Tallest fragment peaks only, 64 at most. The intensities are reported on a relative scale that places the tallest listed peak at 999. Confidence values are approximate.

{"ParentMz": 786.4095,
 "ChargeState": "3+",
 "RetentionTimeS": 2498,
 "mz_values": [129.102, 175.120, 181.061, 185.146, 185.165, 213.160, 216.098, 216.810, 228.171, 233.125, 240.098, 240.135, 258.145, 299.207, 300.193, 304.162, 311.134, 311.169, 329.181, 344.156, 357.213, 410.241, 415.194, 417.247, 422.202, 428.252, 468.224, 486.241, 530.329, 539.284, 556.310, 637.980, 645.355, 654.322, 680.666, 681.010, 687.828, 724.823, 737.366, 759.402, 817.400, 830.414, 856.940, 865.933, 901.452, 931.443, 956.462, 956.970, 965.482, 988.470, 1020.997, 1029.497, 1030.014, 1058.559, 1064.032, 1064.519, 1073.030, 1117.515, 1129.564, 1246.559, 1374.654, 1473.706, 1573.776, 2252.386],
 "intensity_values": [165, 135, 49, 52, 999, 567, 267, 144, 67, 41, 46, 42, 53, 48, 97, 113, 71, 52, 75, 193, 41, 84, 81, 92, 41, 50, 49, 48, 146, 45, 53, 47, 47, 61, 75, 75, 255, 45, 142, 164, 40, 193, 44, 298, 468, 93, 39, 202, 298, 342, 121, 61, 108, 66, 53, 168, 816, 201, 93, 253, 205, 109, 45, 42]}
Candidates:
#1 VLSQQAASVVKQ[+0.9840]EGGDNDLIER, 0.99
Precursor error: +8.3 ppm
Bonds covered: 19 of 21
Protein match: Adenylosuccinate lyase (ADSL, P30566)
Protein positions: 405-426
Order not shown by the fragments: S8-V9, G15-D16
Annotation: 175.120: y1; 185.165: a2; 213.160: b2; 216.098: int SQ; 228.171: int VK; 258.145: int KQ[+0.9840]; 300.193: b3; 304.162: y2; 329.181: int LSQ; 344.156: int SQQ; 357.213: int VKQ[+0.9840]; 410.241: b4-H2O; 415.194: int SQQA; 417.247: y3; 428.252: b4; 530.329: y4; 539.284: b5-NH3; 556.310: b5; 645.355: y5; 687.828: y12++; 737.366: y13++; 759.402: y6; 830.414: y15++; 865.933: y16++; 901.452: y17++; 931.443: y8; 956.970: y18-NH3++; 965.482: y18++; 988.470: y9; 1020.997: y19-NH3++; 1064.032: y20-H2O++; 1064.519: y20-NH3++; 1073.030: y20++; 1117.515: y10; 1129.564: y21++; 1246.559: y11; 1374.654: y12

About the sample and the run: Sampled organism(s): Homo sapiens. Digestion protease: trypsin. Precursors were fragmented using HCD; instrument: Q Exactive.